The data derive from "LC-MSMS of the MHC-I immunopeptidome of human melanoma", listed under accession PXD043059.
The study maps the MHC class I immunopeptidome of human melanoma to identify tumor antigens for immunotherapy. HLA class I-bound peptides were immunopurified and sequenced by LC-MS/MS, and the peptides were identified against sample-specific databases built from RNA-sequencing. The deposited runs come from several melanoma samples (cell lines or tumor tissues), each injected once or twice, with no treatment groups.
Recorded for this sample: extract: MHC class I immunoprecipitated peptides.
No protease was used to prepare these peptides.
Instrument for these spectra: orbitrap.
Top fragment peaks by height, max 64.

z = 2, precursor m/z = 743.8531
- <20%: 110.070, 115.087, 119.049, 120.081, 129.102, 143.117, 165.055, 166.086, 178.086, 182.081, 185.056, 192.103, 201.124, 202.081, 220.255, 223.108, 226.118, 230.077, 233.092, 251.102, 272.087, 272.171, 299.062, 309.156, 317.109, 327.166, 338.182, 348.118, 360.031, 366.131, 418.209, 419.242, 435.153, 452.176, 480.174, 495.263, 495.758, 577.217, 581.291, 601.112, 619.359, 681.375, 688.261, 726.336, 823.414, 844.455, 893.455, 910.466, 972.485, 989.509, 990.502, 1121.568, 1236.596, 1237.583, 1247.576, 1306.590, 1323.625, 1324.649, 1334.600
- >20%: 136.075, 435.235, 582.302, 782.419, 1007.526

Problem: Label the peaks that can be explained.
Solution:
m/z 182.08: y1
m/z 338.18: y2
m/z 435.24: y3
m/z 582.30: y4
m/z 681.38: y5
m/z 782.42: y6
m/z 910.47: y7
m/z 1007.53: y8
m/z 1121.57: y9
m/z 1236.60: y10
m/z 1323.63: y11
m/z 251.10: b2
m/z 366.13: b3
m/z 480.17: b4
m/z 577.22: b5
m/z 418.21: y3-NH3
m/z 893.46: y7-NH3
m/z 989.51: y8-H2O
m/z 990.50: y8-NH3
m/z 495.26: y8-H2O^2+
m/z 495.76: y8-NH3^2+
m/z 1306.59: y11-NH3
m/z 233.09: b2-H2O
m/z 348.12: b3-H2O
m/z 688.26: b6-NH3
m/z 223.11: a2
m/z 452.18: a4
m/z 201.12: TV internal
m/z 202.08: DN-CO internal
m/z 226.12: PQ internal
m/z 230.08: DN internal
m/z 309.16: PQT-H2O internal
m/z 317.11: SDN internal
m/z 327.17: PQT internal
m/z 120.08: immonium F
m/z 136.08: immonium Y

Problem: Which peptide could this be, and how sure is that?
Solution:
* YSDNPQTVFPRY (prob. 99%)

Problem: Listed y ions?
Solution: y1, y2, y3, y4, y5, y6, y7, y8, y9, y10 and y11.